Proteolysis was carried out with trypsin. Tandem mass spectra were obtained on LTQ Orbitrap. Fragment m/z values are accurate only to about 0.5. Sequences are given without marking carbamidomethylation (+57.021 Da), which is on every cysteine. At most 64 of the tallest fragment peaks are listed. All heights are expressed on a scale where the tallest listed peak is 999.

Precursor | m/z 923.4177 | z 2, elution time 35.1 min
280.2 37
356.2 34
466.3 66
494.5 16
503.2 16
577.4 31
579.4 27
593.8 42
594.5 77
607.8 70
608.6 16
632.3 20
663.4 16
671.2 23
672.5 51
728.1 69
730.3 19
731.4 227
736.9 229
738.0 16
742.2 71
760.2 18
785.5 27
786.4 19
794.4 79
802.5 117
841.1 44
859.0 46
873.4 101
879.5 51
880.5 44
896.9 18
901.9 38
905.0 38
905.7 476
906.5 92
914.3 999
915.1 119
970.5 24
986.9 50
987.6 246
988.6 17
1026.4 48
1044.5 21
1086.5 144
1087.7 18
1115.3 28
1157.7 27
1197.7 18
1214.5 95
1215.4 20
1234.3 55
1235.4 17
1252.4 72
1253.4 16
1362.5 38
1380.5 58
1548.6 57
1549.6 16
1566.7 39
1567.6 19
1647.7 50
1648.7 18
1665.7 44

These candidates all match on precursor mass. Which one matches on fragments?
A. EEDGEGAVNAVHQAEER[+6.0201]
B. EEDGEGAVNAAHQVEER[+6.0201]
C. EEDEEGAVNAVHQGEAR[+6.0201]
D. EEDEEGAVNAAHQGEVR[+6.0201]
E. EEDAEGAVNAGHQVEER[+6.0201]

Choice D (EEDEEGAVNAAHQGEVR[+6.0201]). Looking at matched b and y ions, we get 5 for A, 5 for B, 18 for C, 26 for D and 9 for E.

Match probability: 99%
Fragment annotation: 280.2 [y2+]; 466.3 [y4+]; 594.5 [y5+]; 731.4 [y6+]; 802.5 [y7+]; 873.4 [y8+]; 987.6 [y9+]; 1086.5 [y10+]; 1157.7 [y11+]; 579.4 [y11++]; 1214.5 [y12+]; 607.8 [y12++]; 672.5 [y13++]; 736.9 [y14++]; 794.4 [y15++]; 503.2 [b4+]; 632.3 [b5+]; 1044.5 [b10+]; 1115.3 [b11+]; 1252.4 [b12+]; 1380.5 [b13+]; 1566.7 [b15+]; 1665.7 [b16+]; 577.4 [y5-NH3+]; 970.5 [y9-NH3+]; 356.2 [b3-H2O+]; 671.2 [b6-H2O+]; 742.2 [b7-H2O+]; 1026.4 [b10-H2O+]; 1362.5 [b13-H2O+]; 1548.6 [b15-H2O+]; 1647.7 [b16-H2O+]; 914.3 [parent-H2O++]; 988.6 [y9+ 13C]; 1215.4 [y12+ 13C]; 1253.4 [b12+ 13C]; 1567.6 [b15+ 13C]